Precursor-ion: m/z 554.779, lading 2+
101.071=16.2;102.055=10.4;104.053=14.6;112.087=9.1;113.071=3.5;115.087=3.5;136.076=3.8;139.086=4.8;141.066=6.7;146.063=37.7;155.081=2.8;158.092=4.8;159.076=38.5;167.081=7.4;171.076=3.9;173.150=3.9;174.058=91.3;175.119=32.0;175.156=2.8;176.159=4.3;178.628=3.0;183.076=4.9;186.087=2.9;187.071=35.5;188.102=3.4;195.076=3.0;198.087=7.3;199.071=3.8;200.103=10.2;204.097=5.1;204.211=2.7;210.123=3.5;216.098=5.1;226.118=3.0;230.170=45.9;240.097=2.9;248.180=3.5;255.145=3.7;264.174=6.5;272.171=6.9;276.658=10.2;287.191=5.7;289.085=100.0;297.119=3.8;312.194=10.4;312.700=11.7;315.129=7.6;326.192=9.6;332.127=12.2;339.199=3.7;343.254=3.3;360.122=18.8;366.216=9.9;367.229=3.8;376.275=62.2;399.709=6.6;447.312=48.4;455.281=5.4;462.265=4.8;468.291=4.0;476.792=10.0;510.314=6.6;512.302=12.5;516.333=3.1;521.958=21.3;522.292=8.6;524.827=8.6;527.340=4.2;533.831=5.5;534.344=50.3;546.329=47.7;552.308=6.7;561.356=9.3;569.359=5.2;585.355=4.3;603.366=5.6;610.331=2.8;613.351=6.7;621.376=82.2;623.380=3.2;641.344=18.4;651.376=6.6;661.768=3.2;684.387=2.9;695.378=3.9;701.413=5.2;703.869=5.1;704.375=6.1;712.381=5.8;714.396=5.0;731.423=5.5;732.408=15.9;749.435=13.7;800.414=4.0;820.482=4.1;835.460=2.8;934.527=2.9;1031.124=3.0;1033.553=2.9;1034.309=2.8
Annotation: 376.275 = y1 | 447.312 = y2 | 534.344 = y3 | 621.376 = y4 | 749.435 = y5 | 174.058 = b1 | 289.085 = b2 | 360.122 = b3 | 516.333 = y3-H2O | 603.366 = y4-H2O | 731.423 = y5-H2O | 732.408 = y5-NH3 | 366.216 = y5-H2O++ | 146.063 = a1 | 332.127 = a3 | 141.066 = int. SA-H2O | 159.076 = int. SA | 187.071 = int. DA | 188.102 = int. QS-CO | 198.087 = int. QS-H2O | 200.103 = int. AQ | 216.098 = int. QS | 315.129 = int. DAQ | 101.071 = immonium Q | 104.053 = immonium M | 230.170 = intact tag
Best hit: [Acetyl]-MDAQSSAK[TMT6plex]
Chance of being right: 99%
Close rivals: none found
Chemical formula: C42[13C]4H78N11[15N]O17S; Intensity explained: 61%; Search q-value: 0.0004; Species: Mus musculus; Order not shown by the fragments: none

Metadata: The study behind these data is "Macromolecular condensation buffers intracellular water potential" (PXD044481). organism=Mus musculus. Sample details: material: primary lung fibroblasts; tmt channels: control, hypoosmotic, hyperosmotic, low temperature, high temperature (duplicates) mixed in one run. The protease used was trypsin. Precursors were fragmented using HCD; instrument: Q Exactive.